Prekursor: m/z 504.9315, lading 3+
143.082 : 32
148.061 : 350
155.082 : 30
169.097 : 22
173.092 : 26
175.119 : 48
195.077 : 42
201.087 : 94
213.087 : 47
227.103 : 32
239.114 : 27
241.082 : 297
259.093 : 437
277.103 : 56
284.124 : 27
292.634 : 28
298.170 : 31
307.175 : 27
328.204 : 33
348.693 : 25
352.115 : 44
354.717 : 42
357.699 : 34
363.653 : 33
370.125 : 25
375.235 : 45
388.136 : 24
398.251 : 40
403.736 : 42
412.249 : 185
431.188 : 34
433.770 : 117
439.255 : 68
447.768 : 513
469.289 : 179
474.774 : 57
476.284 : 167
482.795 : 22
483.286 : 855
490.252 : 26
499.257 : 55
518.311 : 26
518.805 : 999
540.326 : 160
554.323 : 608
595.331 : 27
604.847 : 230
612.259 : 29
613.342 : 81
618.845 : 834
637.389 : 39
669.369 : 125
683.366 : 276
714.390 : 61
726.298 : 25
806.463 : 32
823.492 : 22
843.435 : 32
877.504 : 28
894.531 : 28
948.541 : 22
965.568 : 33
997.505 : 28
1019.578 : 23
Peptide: RRAVATPAAAAAEEE (0.99)
Modifications: none; Formula: C62H105N21O23; Precursor error: +2.3 ppm; Matched intensity: 73%; Protein match: Large neutral amino acids transporter small subunit 1 (Slc7a5, Q9Z127); Position in protein: 8-22
Annotated peaks: y1 148.061, y2 277.103, b6^2 328.204, b8 823.492, b8^2 412.249, b9 894.531, b9^2 447.768, b10 965.568, b10^2 483.286, b11^2 518.805, b12^2 554.323, b13^2 618.845, b14^2 683.366, y2-H2O 259.093, y3-H2O 388.136, b6-H2O 637.389, b8-NH3 806.463, b8-NH3^2 403.736, b9-NH3 877.504, b9-NH3^2 439.255, b10-NH3 948.541, b10-NH3^2 474.774, b11-NH3 1019.578, precursor-NH3^3 499.257, int(AA) 143.082, int(AT-H2O) 155.082, int(PA) 169.097, int(AT) 173.092, int(AE) 201.087, int(RAVA) 398.251

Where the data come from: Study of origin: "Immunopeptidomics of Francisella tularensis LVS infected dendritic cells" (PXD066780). These peptides were analyzed without prior protease digestion. The instrument was Q Exactive.